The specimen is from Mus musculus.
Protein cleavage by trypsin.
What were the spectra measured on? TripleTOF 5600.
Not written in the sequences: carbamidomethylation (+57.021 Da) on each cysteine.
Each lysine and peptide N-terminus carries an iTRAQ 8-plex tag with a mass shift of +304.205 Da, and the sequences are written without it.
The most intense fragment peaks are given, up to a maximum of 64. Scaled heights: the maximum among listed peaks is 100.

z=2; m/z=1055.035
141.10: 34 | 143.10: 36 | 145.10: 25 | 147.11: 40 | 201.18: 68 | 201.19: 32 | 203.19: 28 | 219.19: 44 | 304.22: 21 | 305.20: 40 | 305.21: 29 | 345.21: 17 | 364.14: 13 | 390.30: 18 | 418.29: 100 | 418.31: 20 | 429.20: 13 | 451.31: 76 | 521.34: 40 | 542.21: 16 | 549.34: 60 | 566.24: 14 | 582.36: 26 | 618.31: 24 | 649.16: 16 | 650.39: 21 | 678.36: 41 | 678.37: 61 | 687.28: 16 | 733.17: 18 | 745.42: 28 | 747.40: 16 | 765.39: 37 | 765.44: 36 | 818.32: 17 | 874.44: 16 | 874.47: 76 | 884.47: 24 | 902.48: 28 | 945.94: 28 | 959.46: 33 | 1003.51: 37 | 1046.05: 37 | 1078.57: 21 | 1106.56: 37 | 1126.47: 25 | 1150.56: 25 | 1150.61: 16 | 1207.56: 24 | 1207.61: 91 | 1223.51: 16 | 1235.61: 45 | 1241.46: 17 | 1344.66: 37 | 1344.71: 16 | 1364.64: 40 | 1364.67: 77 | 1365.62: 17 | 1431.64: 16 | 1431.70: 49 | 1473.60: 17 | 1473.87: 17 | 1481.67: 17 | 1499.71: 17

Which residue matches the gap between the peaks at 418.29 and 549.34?
A difference of 131.05 is observed; it matches methionine (M), residue mass 131.04.

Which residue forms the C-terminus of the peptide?
K, lysine.

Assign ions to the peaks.
451.31 y1 +K | 582.36 y2 +M | 745.42 y3 +Y | 874.47 y4 +E | 1003.51 y5 +E | 1150.56 y6 +F | 1207.61 y7 +G | 1344.66 y8 +H | 1431.70 y9 +S | 418.29 b1 +L | 549.34 b2 +M | 678.37 b3 +E | 902.48 b5 +SH | 1106.56 b7 +GF | 1235.61 b8 +E | 618.31 b8 2+ | 1364.64 b9 +E | 747.40 b4-H2O | 884.47 b5-H2O | 390.30 a1 | 521.34 a2 | 650.39 a3 | 1078.57 a7 | 1046.05 parent-H2O 2+ | 305.21 tag ion

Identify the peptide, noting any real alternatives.
LMESHGFEEYMK
Confidence in the match: almost certain, 99%

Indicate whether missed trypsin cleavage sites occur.
No site was missed.

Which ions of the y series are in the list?
y1, y2, y3, y4, y5, y6, y7, y8 and y9.

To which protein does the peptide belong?
Fatty acid-binding protein 5 (Fabp5, Q05816), residues 13 to 24.